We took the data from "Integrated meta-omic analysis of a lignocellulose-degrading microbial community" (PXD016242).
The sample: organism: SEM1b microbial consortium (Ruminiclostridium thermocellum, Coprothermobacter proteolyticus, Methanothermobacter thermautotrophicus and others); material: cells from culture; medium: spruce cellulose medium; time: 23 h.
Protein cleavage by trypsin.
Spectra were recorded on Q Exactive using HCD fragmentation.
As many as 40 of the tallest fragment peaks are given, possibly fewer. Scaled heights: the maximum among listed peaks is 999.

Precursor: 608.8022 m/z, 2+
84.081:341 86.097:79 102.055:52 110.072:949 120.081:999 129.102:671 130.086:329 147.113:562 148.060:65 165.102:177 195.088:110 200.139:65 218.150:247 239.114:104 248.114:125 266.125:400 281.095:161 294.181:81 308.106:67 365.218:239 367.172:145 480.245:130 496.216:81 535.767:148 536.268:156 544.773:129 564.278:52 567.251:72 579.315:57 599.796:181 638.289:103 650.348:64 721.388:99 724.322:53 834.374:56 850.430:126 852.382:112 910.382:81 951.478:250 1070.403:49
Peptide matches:
1) AGHTEAAVDFAK	firm
Mods: none
Calculated mass: 1215.5884 Da
Precursor mass error: +1.2 ppm
Explained intensity: 90%
Cleavages seen: 10 of 11
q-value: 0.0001
Protein: Riboflavin biosynthesis protein RibBA (ribBA, A3DBL8)
Position in protein: 140-151
Organism: Acetivibrio thermocellus
Residues the ladder does not order: A1-G2
Peak identities:
84.081 341 imm. K-NH3
86.097 79 unknown
102.055 52 imm. E
110.072 949 imm. H
120.081 999 imm. F
129.102 671 y(1)-H2O
130.086 329 y(1)-NH3
147.113 562 y(1)
148.060 65 unknown
165.102 177 unknown
195.088 110 int. GH
200.139 65 y(2)-H2O
218.150 247 y(2)
239.114 104 int. HT
248.114 125 b(3)-H2O
266.125 400 b(3)
281.095 161 unknown
294.181 81 unknown
308.106 67 unknown
365.218 239 y(3)
367.172 145 b(4)
480.245 130 y(4)
496.216 81 b(5)
535.767 148 y(10)-H2O²⁺
536.268 156 y(10)-H2O²⁺+i
544.773 129 y(10)²⁺
564.278 52 y(11)-H2O²⁺
567.251 72 b(6)
579.315 57 y(5)
599.796 181 prec-H2O²⁺
638.289 103 b(7)
650.348 64 y(6)
721.388 99 y(7)
724.322 53 unknown
834.374 56 b(9)-H2O
850.430 126 y(8)
852.382 112 b(9)
910.382 81 unknown
951.478 250 y(9)
1070.403 49 unknown